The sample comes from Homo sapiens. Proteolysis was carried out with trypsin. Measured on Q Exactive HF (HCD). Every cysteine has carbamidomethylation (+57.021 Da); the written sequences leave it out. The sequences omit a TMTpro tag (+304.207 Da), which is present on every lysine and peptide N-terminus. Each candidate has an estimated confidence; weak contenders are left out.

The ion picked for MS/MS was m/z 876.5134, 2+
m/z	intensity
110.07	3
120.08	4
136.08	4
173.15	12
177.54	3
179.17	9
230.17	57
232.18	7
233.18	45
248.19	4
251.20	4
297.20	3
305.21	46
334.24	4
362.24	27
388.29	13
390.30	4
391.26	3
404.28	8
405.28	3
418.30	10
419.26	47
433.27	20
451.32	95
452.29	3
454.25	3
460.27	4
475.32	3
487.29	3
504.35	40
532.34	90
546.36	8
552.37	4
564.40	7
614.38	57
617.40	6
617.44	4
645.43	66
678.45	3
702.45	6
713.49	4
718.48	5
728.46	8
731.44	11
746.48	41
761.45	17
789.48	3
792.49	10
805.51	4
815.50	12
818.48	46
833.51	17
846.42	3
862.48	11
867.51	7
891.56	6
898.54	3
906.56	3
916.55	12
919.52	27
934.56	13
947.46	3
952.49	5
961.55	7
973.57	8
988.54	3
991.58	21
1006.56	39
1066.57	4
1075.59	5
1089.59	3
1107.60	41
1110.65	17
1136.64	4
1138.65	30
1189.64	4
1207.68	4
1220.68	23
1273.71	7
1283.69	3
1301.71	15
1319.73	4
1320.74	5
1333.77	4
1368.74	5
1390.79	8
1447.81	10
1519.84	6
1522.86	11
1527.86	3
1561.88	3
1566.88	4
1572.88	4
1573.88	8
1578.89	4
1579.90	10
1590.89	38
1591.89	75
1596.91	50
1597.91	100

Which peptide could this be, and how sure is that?
GGILTSTGFYK
Probability: 99%

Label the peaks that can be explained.
120.08 Imm-F, 136.08 Imm-Y, 305.21 intact tag, 334.24 a1, 362.24 b1, 391.26 a2, 419.26 b2, 451.32 y1, 460.27 y5++, 504.35 a3, 532.34 b3, 614.38 y2, 645.43 b4, 718.48 a5, 728.46 b5-H2O, 746.48 b5, 761.45 y3, 805.51 a6, 815.50 b6-H2O, 818.48 y4, 833.51 b6, 867.51 precursor-H2O++, 906.56 a7, 916.55 b7-H2O, 919.52 y5, 934.56 b7, 973.57 b8-H2O, 988.54 y6-H2O, 991.58 b8, 1006.56 y6, 1089.59 y7-H2O, 1107.60 y7, 1110.65 a9, 1138.65 b9, 1220.68 y8, 1273.71 a10, 1283.69 b10-H2O, 1301.71 b10, 1333.77 y9, 1390.79 y10

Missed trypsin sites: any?
No.